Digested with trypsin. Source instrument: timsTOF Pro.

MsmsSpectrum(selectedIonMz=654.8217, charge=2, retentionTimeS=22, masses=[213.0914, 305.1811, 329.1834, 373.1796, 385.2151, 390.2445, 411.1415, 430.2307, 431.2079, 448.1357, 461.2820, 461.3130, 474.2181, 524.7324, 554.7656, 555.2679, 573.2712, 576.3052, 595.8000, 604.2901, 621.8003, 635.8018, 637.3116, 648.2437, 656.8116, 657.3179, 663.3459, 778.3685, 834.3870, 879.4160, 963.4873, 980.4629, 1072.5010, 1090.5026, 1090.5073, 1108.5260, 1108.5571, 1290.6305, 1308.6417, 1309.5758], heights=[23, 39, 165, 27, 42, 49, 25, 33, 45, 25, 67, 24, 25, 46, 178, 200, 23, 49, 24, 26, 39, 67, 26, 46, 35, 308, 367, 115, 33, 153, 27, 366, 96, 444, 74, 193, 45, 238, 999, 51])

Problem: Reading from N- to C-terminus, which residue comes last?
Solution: K = lysine.

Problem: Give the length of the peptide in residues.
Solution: The peptide has 12 residues.

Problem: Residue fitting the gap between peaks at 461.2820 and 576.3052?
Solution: The spacing comes out at 115.0232. That corresponds to aspartate (D), residue mass 115.0269.

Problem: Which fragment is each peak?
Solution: 329.1834 b(3) | 390.2445 y(3) | 430.2307 b(4) | 431.2079 y(8)-H2O++ | 461.2820 y(4) | 554.7656 y(10)++ | 555.2679 y(10)++ iso1 | 576.3052 y(5) | 604.2901 y(11)++ | 663.3459 y(6) | 778.3685 y(7) | 879.4160 y(8) | 980.4629 y(9) | 1090.5073 y(10)-H2O | 1108.5260 y(10) | 1308.6417 prec

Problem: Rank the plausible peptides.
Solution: {"TVQTTDSDASRK": "99%"}

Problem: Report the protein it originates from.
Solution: non-specific serine/threonine protein kinase (EDS130_LOCUS7710, A0A813X2V2, Adineta ricciae), residues 3738 to 3749 (shared; other genes: 1).

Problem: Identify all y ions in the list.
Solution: y3, y4, y5, y6, y7, y8, y9, y10 and y11.

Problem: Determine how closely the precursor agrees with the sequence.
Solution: Error -2.2 ppm vs. calculated m/z 654.8231.